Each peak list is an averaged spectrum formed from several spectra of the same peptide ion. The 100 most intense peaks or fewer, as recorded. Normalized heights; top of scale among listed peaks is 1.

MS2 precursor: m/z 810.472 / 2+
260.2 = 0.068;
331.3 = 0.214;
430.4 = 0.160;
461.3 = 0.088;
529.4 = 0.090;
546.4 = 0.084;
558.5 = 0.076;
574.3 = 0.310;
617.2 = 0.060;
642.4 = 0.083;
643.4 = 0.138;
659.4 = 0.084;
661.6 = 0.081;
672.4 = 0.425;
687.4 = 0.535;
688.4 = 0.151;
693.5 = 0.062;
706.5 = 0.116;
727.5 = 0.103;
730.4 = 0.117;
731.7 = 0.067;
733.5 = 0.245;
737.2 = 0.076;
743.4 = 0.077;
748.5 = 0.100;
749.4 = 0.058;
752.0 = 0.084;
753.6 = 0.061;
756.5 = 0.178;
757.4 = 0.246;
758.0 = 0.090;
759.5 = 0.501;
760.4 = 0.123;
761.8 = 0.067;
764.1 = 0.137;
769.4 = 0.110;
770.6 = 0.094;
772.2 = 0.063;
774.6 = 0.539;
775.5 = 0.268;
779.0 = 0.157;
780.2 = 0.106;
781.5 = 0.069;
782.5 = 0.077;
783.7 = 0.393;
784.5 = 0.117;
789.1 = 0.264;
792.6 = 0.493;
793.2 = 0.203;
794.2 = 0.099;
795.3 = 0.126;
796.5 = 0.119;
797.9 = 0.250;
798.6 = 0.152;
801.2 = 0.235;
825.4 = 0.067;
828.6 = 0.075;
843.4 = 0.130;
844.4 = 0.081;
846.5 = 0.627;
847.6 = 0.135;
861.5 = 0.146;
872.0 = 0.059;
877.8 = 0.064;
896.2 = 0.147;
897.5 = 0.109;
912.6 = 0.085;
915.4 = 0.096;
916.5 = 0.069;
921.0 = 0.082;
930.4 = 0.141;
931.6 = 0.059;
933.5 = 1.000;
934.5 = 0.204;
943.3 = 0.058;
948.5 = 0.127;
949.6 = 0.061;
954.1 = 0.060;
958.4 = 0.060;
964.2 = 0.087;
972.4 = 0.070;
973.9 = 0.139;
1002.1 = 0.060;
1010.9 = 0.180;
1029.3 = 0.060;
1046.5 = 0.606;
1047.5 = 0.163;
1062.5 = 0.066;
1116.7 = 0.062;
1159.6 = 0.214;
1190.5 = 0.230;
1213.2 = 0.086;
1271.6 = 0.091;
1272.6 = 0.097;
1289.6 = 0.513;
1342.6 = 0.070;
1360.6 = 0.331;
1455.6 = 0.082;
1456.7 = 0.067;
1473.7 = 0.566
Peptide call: YALLLISSSNQVALK
Probability: 0.99
Runners-up: nothing close
Formula: C74H126N18O22
Theoretical neutral mass: 1618.9294 Da
Protein match: RuvB-like helicase 2 (rvb2, O94692)
Species: Schizosaccharomyces pombe
Order not fixed by the main ion series: Y1-A2
Labelled peaks:
260.2 y2
331.3 y3
430.4 y4
461.3 b4
546.4 a5
558.5 y5
574.3 b5
659.4 a6
672.4 y6
687.4 b6
688.4 b6 isotope
693.5 y13^2+
756.5 b7-H2O
759.5 y7
760.4 y7 isotope
774.6 b7
775.5 b7 isotope
828.6 y8-H2O
843.4 b8-H2O
844.4 b8-H2O isotope
846.5 y8
847.6 y8 isotope
861.5 b8
915.4 y9-H2O
930.4 b9-H2O
931.6 b9-H2O isotope
933.5 y9
934.5 y9 isotope
948.5 b9
949.6 b9 isotope
1046.5 y10
1047.5 y10 isotope
1062.5 b10
1159.6 y11
1190.5 b11
1271.6 b12-H2O
1272.6 y12 or b12-NH3
1289.6 b12
1342.6 b13-H2O
1360.6 b13
1473.7 b14

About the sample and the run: This one is from Schizosaccharomyces pombe. Fragmentation was done with CID. Fragment masses are of low resolution, good to about 0.5 m/z.